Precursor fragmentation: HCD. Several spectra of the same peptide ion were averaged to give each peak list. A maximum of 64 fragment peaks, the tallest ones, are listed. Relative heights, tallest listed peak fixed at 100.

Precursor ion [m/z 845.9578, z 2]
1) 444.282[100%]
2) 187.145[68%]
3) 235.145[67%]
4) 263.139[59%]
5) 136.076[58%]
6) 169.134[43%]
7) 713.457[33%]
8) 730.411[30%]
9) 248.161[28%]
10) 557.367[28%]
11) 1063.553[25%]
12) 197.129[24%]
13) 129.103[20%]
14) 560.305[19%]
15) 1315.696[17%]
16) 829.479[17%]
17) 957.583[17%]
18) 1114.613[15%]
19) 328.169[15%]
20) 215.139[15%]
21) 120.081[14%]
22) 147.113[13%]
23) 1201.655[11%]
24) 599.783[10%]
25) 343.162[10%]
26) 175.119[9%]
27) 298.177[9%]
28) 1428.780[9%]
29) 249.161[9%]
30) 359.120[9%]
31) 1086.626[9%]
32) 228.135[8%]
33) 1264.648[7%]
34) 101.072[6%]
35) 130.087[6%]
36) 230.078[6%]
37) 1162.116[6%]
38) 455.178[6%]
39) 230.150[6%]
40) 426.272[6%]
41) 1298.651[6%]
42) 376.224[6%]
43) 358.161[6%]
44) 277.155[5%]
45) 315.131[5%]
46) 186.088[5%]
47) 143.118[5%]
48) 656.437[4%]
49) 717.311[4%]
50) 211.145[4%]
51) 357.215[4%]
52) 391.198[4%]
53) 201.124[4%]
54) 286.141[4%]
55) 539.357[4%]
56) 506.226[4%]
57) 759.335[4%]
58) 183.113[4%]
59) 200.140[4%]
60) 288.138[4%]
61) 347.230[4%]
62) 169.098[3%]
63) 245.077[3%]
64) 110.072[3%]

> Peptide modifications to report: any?
No modifications to list.

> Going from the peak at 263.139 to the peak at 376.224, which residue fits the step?
The residue matching the gap of 113.085 is leucine or isoleucine (L/I), residue mass 113.084.

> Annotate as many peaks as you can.
147.113: y1
248.161: y2
347.230: y3
444.282: y4
557.367: y5
656.437: y6
713.457: y7
957.583: y9
1086.626: y10
1201.655: y11
1315.696: y12
1428.780: y13
263.139: b2
376.224: b3
129.103: y1-H2O
130.087: y1-NH3
230.150: y2-H2O
426.272: y4-H2O
539.357: y5-H2O
717.311: b6-NH3
235.145: a2
169.134: int. PV-CO
183.113: int. VT-H2O
197.129: int. PV
200.140: int. LN-CO
201.124: int. VT
211.145: int. LP
228.135: int. LN
230.078: int. ND
245.077: int. DE
249.161: int. YL-CO
277.155: int. YL
288.138: int. MGV
298.177: int. PVT
343.162: int. LND
358.161: int. DEL
359.120: int. NDE
391.198: int. YLN
506.226: int. YLND
136.076: Y immonium

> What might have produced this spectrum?
VYLNDELMGVLPVTK
Certainty: 0.99
Runners-up: nothing close